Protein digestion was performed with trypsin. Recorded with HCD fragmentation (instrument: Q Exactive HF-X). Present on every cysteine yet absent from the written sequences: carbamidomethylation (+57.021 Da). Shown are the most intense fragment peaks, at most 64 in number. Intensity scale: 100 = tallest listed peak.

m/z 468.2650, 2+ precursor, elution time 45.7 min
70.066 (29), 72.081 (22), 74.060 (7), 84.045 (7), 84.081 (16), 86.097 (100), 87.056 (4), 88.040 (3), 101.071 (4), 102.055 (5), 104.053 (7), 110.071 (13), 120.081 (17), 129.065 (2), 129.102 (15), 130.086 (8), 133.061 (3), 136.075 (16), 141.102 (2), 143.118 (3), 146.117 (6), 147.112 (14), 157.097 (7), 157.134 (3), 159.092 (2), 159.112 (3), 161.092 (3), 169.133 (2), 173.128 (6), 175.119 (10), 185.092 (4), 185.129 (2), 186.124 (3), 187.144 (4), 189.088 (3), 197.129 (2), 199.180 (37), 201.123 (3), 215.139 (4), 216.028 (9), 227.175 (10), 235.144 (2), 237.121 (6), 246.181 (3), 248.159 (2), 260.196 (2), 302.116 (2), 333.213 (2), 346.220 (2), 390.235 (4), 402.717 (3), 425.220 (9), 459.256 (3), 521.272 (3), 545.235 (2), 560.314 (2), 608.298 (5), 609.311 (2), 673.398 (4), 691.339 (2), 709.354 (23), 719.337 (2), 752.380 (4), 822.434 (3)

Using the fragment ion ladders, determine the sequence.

The precursor sits at m/z 468.2650 with charge 2+, so the neutral mass is 934.515 Da.

Stepping through the y ions from the C-terminus, beginning from water plus a proton (19.018):
y1 147.112: +128.094 = K
y2 246.181: +99.069 = V
y3 333.213: +87.032 = S
y4 390.235: +57.022 = G
y5 521.272: +131.037 = M
y6 608.298: +87.026 = S
y7 709.354: +101.056 = T
y8 822.434: +113.080 = L/I
The gap from the last y ion to the whole peptide (MH+) is 113.09, which corresponds to L/I

Peptide: LLTSMGSVK | calculated mass: 934.516 Da. The steps do not tell L from I, so the letters chosen there are not shown by the ladders.

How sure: 0.99
Matched peaks:
72.081: immonium V
74.060: immonium T
84.081: immonium K-NH3
86.097: immonium L/I
104.053: immonium M
129.102: y1-H2O
130.086: y1-NH3
147.112: y1
161.092: internal TS-CO
187.144: internal LT-CO
189.088: internal TS
197.129: internal LT-H2O
199.180: a2
215.139: internal LT
227.175: b2
246.181: y2
333.213: y3
390.235: y4
402.717: y8-H2O^2+
459.256: parent-H2O^2+
521.272: y5
608.298: y6
691.339: y7-H2O
709.354: y7
822.434: y8